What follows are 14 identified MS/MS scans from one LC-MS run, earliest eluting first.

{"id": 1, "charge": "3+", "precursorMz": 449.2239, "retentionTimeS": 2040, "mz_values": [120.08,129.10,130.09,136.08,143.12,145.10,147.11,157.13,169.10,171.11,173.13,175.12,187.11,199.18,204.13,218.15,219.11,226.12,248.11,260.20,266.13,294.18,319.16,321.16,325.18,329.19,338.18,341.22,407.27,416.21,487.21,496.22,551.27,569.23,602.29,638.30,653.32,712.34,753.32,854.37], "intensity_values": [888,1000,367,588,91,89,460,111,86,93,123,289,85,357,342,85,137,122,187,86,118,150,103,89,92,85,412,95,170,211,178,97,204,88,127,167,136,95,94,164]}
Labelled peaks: 120.08 [Imm-F], 129.10 [y1-H2O+], 130.09 [y1-NH3+], 147.11 [y1+], 199.18 [a2+], 266.13 [internal GAH], 294.18 [y2+], 487.21 [y8-H2O++], 496.22 [y8++], 551.27 [y4+], 638.30 [y5+], 753.32 [y6+], 854.37 [y7+]
Rank 1: IIGAHTDSPC[Carbamidomethyl]FK (high)
Formula: C59H92N16O18S; Monoisotopic mass: 1344.6496 Da; Share of listed intensity explained: 50%; Measured neutral mass: 1344.650 Da

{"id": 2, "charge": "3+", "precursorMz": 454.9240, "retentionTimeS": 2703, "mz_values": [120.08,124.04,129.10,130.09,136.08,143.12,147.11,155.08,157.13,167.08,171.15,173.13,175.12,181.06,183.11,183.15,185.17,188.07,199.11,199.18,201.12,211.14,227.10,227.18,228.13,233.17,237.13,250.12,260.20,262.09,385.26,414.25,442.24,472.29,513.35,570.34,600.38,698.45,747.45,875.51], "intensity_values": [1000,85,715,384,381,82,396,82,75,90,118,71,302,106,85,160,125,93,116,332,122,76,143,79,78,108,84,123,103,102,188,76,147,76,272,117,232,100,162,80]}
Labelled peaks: 120.08 [Imm-F], 129.10 [y1-H2O+], 130.09 [y1-NH3+], 147.11 [y1+], 183.15 [internal PI-CO], 199.18 [a2+], 211.14 [internal PI], 227.18 [b2+], 228.13 [internal LN], 262.09 [internal NM[Oxidation]], 513.35 [y4+], 600.38 [y5+], 747.45 [y6+], 875.51 [y7+]
Rank 1: ILNM[Oxidation]QFSPIRK (high)
Formula: C61H103N17O16S; Monoisotopic mass: 1361.7489 Da; Share of listed intensity explained: 56%; Measured neutral mass: 1361.750 Da

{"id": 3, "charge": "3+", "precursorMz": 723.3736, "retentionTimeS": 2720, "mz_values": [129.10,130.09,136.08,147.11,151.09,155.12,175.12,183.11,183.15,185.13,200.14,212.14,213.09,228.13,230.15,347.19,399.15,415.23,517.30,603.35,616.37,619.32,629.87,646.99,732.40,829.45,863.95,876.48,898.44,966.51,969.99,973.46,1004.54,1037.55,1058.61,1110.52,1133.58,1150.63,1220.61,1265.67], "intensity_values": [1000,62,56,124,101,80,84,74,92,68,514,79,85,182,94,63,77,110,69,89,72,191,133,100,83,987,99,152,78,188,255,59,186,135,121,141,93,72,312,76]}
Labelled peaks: 175.12 [y1+], 212.14 [b2-H2O+], 230.15 [b2+], 399.15 [internal PDGE], 415.23 [y7++], 619.32 [y5+], 646.99 [y17+++], 732.40 [y6+], 829.45 [y7+], 863.95 [y15++], 966.51 [y8+], 969.99 [y17++], 1037.55 [y9+], 1150.63 [y10+], 1265.67 [y11+]
Rank 1: KTPDGEFKDIAHPINTQTR (high)
Formula: C94H150N28O31; Monoisotopic mass: 2167.1022 Da; Share of listed intensity explained: 40%; Measured neutral mass: 2167.099 Da

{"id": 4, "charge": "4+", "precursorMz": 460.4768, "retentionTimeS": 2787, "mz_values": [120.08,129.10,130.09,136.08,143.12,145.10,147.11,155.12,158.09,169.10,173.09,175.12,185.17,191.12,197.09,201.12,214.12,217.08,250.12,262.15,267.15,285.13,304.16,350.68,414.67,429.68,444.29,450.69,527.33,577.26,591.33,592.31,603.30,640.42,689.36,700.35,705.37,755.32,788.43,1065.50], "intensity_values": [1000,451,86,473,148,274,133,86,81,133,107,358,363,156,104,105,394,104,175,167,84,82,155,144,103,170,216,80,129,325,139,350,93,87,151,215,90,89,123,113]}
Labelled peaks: 120.08 [Imm-F], 136.08 [Imm-Y], 158.09 [y1-NH3+], 175.12 [y1+], 185.17 [a2+], 262.15 [y2+], 577.26 [y5+], 1065.50 [y10+]
Rank 1: LVNYFHSAAMKGEESR (fairly high)
Formula: C80H123N23O25S; Monoisotopic mass: 1837.8781 Da; Share of listed intensity explained: 37%; Measured neutral mass: 1837.878 Da

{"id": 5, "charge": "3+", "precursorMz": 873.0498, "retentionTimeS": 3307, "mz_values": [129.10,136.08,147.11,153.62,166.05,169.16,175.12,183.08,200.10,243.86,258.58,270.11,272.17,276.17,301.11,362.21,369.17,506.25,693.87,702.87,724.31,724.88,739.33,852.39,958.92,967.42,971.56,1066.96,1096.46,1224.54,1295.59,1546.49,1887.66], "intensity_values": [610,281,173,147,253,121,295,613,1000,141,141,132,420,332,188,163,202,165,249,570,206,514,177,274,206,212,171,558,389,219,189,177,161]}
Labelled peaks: 136.08 [Imm-Y], 175.12 [y1+], 183.08 [b2-NH3+], 200.10 [b2+], 276.17 [y2+], 301.11 [internal QGD], 506.25 [y4+], 852.39 [y7+], 958.92 [y17++], 967.42 [y8+], 1066.96 [y19++], 1096.46 [y9+], 1224.54 [y10+], 1295.59 [y11+]
Rank 1: AQGDLSENADYSAAKEDQSMTETR (fairly high)
Formula: C104H165N31O46S; Monoisotopic mass: 2616.1246 Da; Share of listed intensity explained: 51%; Measured neutral mass: 2616.128 Da

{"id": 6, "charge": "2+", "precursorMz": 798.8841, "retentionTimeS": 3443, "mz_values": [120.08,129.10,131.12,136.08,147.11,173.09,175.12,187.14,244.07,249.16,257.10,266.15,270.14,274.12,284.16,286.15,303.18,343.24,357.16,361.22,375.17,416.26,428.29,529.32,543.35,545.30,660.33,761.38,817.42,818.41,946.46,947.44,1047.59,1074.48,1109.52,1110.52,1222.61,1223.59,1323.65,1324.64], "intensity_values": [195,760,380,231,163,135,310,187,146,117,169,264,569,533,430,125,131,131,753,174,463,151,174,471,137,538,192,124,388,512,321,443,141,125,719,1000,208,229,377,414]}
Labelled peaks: 136.08 [Imm-Y], 175.12 [y1+], 274.12 [b2+], 286.15 [y2-NH3+], 303.18 [y2+], 357.16 [b3-H2O+], 375.17 [b3+], 416.26 [y3+], 545.30 [y4+], 817.42 [y7+], 946.46 [y8+], 1109.52 [y9+], 1222.61 [y10+], 1323.65 [y11+], 1324.64 [y11+ iso1]
Rank 1: IC[Carbamidomethyl]TIYEGTNEIQR (high)
Formula: C67H109N19O24S; Monoisotopic mass: 1595.7614 Da; Share of listed intensity explained: 43%; Measured neutral mass: 1595.754 Da

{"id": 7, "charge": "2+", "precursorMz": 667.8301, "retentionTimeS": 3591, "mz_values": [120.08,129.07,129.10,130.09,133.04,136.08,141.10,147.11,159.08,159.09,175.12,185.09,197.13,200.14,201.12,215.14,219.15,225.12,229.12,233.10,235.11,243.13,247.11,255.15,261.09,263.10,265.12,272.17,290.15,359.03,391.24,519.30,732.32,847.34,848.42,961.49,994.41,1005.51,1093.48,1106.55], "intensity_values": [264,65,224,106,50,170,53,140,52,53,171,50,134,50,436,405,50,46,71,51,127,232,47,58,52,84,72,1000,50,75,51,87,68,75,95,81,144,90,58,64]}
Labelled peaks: 129.10 [y1-H2O+], 130.09 [y1-NH3+], 147.11 [y1+], 201.12 [a2+], 229.12 [b2+], 391.24 [y3+], 519.30 [y4+], 1005.51 [y9+], 1106.55 [y10+]
Rank 1: DITGSENVQMLK (fairly high)
Formula: C55H95N15O21S; Monoisotopic mass: 1333.6548 Da; Share of listed intensity explained: 24%; Measured neutral mass: 1333.646 Da

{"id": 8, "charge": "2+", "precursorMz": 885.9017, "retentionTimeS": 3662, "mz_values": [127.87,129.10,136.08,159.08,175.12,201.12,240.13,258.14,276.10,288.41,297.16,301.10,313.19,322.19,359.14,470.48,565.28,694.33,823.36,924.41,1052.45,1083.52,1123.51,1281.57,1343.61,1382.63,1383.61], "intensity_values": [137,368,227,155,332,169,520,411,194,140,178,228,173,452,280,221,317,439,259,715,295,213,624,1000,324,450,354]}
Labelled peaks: 159.08 [internal TG], 175.12 [y1+], 201.12 [b2+], 240.13 [b3-H2O+], 258.14 [b3+], 276.10 [internal SGM], 322.19 [y2+], 565.28 [y4+], 694.33 [y5+], 823.36 [y6+], 924.41 [y7+], 1123.51 [y9+], 1281.57 [y11+], 1382.63 [y12+]
Rank 1: LSGMTGTAQTEENEFR (high)
Formula: C72H115N21O29S; Monoisotopic mass: 1769.7890 Da; Share of listed intensity explained: 66%; Measured neutral mass: 1769.789 Da

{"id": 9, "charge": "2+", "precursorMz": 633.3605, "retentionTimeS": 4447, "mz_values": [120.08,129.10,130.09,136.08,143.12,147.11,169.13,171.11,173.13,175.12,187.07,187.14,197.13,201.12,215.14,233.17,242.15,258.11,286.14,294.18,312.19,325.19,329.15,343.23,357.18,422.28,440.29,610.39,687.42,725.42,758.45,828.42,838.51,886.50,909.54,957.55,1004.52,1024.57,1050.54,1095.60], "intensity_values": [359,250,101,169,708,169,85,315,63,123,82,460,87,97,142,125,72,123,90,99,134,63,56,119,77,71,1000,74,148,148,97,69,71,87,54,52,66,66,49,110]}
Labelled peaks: 129.10 [y1-H2O+], 130.09 [y1-NH3+], 143.12 [a2+], 147.11 [y1+], 169.13 [internal PV-CO], 171.11 [b2+], 187.07 [internal AD], 197.13 [internal PV], 242.15 [b3+], 258.11 [internal ADA], 286.14 [internal VAD], 294.18 [internal PPV], 343.23 [y3+], 357.18 [b4+], 422.28 [y4-H2O+], 440.29 [y4+], 610.39 [y6+], 725.42 [y7+], 838.51 [y8+], 909.54 [y9+], 1024.57 [y10+], 1095.60 [y11+]
Rank 1: AVADALDGLPPVK (high)
Formula: C57H96N14O18; Monoisotopic mass: 1264.7027 Da; Share of listed intensity explained: 63%; Measured neutral mass: 1264.706 Da

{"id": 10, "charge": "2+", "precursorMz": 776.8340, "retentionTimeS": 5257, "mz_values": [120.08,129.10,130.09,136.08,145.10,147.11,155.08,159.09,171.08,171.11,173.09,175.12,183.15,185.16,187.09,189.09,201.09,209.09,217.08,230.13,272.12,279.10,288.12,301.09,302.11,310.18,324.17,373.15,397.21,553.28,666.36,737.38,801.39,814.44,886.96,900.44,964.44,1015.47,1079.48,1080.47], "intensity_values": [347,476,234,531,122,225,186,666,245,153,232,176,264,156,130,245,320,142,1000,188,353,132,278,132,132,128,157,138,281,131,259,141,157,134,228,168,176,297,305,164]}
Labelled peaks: 129.10 [y1-H2O+], 130.09 [y1-NH3+], 136.08 [Imm-Y], 147.11 [y1+], 159.09 [Imm-W], 189.09 [a2+], 217.08 [b2+], 279.10 [internal DY], 288.12 [b3+], 302.11 [internal WD], 310.18 [y2+], 373.15 [internal DAW], 397.21 [y3+], 737.38 [y7-CH4SO+], 801.39 [y7+], 900.44 [y8-CH4SO+], 964.44 [y8+], 1015.47 [y9-CH4SO+], 1079.48 [y9+]
Rank 1: TDAWDYAM[Oxidation]SVSYK (high)
Formula: C69H97N15O24S; Monoisotopic mass: 1551.6552 Da; Share of listed intensity explained: 58%; Measured neutral mass: 1551.653 Da

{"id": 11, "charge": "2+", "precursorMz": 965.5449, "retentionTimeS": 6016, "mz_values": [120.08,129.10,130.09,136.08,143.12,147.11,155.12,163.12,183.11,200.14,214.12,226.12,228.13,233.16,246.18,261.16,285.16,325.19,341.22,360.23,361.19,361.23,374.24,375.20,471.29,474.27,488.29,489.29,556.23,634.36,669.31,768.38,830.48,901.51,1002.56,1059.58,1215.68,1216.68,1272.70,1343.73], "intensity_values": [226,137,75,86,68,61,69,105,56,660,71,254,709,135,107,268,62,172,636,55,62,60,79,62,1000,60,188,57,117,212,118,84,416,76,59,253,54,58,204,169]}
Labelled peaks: 120.08 [Imm-F], 129.10 [y1-H2O+], 130.09 [y1-NH3+], 136.08 [Imm-Y], 147.11 [y1+], 200.14 [a2+], 214.12 [internal GGV], 226.12 [internal PQ], 228.13 [b2+], 233.16 [internal IF-CO], 246.18 [y2+], 261.16 [internal IF], 285.16 [internal VAGG], 325.19 [internal PQV], 341.22 [b3+], 360.23 [internal IFV], 374.24 [y3+], 375.20 [internal FVAG], 471.29 [y4+], 488.29 [b4+], 634.36 [y5+], 830.48 [y7+], 901.51 [y8+], 1002.56 [y9+], 1059.58 [y10+], 1215.68 [y12+], 1216.68 [y12+ iso1], 1272.70 [y13+], 1343.73 [y14+]
Rank 1: NIIFVAGGVGTAPVYPQVK (high)
Formula: C91H144N22O24; Monoisotopic mass: 1929.0724 Da; Share of listed intensity explained: 88%; Measured neutral mass: 1929.075 Da

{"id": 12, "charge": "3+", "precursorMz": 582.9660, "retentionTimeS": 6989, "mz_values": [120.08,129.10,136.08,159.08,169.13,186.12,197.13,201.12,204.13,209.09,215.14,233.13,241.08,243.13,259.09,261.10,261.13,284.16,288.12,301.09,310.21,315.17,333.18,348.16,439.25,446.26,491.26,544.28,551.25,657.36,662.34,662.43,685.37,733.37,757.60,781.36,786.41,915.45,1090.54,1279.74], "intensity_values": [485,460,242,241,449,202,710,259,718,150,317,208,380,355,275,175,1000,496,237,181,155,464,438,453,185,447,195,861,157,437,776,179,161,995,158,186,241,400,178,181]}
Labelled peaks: 129.10 [y1-H2O+], 159.08 [internal AS], 186.12 [y2-H2O+], 197.13 [b2-CH4SO+], 201.12 [internal LS], 204.13 [y2+], 215.14 [internal IE-CO], 233.13 [a2+], 241.08 [internal EE-H2O], 243.13 [internal IE], 259.09 [internal EE], 261.13 [b2+], 284.16 [b3-CH4SO+], 288.12 [internal ASE], 310.21 [internal PVI], 315.17 [y3-H2O+], 333.18 [y3+], 348.16 [b3+], 446.26 [y4+], 544.28 [b5+], 657.36 [b6+], 662.34 [y6+], 733.37 [y7+], 786.41 [b7+], 915.45 [b8+], 1090.54 [y10+]
Rank 1: M[Oxidation]LSPVIEEVASELEGK (high)
Formula: C75H127N17O28S; Monoisotopic mass: 1745.8757 Da; Share of listed intensity explained: 79%; Measured neutral mass: 1745.876 Da

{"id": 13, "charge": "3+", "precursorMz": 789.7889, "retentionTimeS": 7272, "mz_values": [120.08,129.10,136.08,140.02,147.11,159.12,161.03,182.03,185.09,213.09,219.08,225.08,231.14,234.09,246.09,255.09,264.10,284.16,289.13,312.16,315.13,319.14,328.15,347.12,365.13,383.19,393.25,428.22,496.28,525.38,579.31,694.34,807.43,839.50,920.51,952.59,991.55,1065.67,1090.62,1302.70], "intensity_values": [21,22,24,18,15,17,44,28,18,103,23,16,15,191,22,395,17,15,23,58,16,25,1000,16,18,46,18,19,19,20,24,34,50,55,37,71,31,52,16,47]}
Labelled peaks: 120.08 [Imm-F], 129.10 [y1-H2O+], 147.11 [y1+], 393.25 [y3+], 496.28 [y9++], 525.38 [b5+], 579.31 [y5+], 694.34 [y6+], 807.43 [y7+], 839.50 [b8+], 920.51 [y8+], 952.59 [b9+], 991.55 [y9+], 1065.67 [b10+], 1090.62 [y10+], 1302.70 [y12+]
Rank 1: KVALIDQALIPDVAILDADFVK (high)
Formula: C110H183N25O32; Monoisotopic mass: 2366.3461 Da; Share of listed intensity explained: 20%; Measured neutral mass: 2366.345 Da

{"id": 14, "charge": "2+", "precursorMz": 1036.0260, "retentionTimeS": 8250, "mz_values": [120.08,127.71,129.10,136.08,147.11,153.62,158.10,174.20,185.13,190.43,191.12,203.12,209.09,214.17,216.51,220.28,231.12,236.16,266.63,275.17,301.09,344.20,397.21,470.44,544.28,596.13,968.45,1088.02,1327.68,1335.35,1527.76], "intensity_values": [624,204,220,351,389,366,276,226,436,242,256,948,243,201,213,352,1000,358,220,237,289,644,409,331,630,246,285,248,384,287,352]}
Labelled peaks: 120.08 [Imm-F], 129.10 [y1-H2O+], 136.08 [Imm-Y], 147.11 [y1+], 185.13 [internal LA], 203.12 [a2+], 231.12 [b2+], 344.20 [b3+], 397.21 [y3+], 544.28 [b5+], 1527.76 [b14+]
Rank 1: MVLAESIDDALQQIFSYK (fairly high)
Formula: C93H147N21O30S; Monoisotopic mass: 2070.0343 Da; Share of listed intensity explained: 52%; Measured neutral mass: 2070.037 Da

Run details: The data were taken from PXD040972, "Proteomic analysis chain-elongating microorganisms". Conditions of this sample: organism: Clostridium kluyveri-dominated enrichment culture; material: cell pellet; medium: mineral medium. Protein digestion was performed with trypsin. Mass spectrometer Q Exactive, fragmentation HCD.